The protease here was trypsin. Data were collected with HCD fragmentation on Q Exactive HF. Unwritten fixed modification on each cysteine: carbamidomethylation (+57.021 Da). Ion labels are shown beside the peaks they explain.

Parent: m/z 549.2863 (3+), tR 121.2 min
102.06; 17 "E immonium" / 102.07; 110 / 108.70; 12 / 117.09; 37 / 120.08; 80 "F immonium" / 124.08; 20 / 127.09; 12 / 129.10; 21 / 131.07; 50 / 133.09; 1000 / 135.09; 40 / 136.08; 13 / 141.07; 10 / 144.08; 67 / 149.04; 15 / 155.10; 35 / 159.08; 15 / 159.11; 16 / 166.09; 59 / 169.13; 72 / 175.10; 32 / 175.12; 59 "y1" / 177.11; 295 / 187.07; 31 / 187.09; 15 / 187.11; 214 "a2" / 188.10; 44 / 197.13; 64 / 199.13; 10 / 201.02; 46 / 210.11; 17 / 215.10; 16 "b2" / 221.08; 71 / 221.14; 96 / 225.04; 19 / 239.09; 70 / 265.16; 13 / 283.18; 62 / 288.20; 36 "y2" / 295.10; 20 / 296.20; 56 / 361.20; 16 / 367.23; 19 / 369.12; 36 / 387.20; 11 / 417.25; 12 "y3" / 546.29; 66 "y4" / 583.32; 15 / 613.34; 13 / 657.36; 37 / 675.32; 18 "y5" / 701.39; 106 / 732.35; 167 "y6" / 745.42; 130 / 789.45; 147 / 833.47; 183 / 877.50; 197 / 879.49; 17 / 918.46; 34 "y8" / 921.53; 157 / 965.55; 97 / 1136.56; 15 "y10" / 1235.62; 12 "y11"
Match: DVPVVAFSVGEEELR (99%)
Error: +0.7 ppm
Intensity explained: 17%
Backbone bonds with an ion: 10 of 14
Measured neutral mass: 1644.837 Da